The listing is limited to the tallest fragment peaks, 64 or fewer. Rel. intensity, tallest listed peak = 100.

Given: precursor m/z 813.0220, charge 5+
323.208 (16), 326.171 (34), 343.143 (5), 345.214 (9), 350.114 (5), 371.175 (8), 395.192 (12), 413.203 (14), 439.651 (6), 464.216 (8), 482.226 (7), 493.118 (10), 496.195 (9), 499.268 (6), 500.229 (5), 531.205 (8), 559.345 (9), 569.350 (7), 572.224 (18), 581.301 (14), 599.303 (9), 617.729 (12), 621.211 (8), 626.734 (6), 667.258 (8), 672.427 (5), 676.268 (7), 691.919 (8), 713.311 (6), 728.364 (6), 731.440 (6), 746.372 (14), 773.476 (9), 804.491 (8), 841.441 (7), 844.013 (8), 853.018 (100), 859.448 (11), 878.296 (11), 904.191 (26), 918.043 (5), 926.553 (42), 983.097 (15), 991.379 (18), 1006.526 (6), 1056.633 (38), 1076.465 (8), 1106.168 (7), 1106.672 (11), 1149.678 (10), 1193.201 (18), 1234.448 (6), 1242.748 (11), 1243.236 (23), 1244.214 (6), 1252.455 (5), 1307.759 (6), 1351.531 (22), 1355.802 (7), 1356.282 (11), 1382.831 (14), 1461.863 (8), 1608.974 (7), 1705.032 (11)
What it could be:
1. DC[+57.0215]GC[+57.0215]KPC[+57.0215]IC[+57.0215]TVPEVSSVFIFPPKPK[+57.0215]DVLTITLTPK (prob. 45%)
2. DC[+57.0215]GC[+57.0215]KPC[+57.0215]IC[+57.0215]TVPEVSSVFIFPPKPKD[+57.0215]VLTITLTPK (prob. 25%)
3. none of these (prob. 30%)
The doubt is over which residue is modified.
Precursor neutral mass: 4060.074 Da
Peak labels for the first candidate: 345.214 y3; 559.345 y5; 672.427 y6; 773.476 y7; 1382.831 y12; 691.919 y12 2+; 804.491 y14 2+; 1705.032 y15; 853.018 y15 2+; 926.553 y16 2+; 983.097 y17 2+; 1056.633 y18 2+; 1106.168 y19 2+; 1149.678 y20 2+; 1193.201 y21 2+; 904.191 y24 3+; 493.118 b4; 621.211 b5; 878.296 b7; 439.651 b7 2+; 991.379 b8; 496.195 b8 2+; 1252.455 b10; 626.734 b10 2+; 1351.531 b11; 676.268 b11 2+; 844.013 y15-H2O 2+; 918.043 y16-NH3 2+; 1234.448 b10-H2O; 617.729 b10-H2O 2+; 667.258 b11-H2O 2+; 323.208 int(PPK); 326.171 int(VPE); 371.175 int(PC[+57.0215]I); 413.203 int(PEVS); 499.268 int(KPC[+57.0215]I); 531.205 int(PC[+57.0215]IC[+57.0215]); 599.303 int(PEVSSV); 1106.672 y19 2+ M+1

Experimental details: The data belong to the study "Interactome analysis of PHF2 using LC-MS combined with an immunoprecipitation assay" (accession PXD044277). Source organism: Homo sapiens. The sample: strain: HepG2; material: cells; genotype: overexpression of Flag/SBP-tagged PHF2; extract: anti-Flag affinity pull-down; treatment: bait: Flag/SBP-PHF2. Cleaved with trypsin. Instrument: Q Exactive; fragmentation: HCD.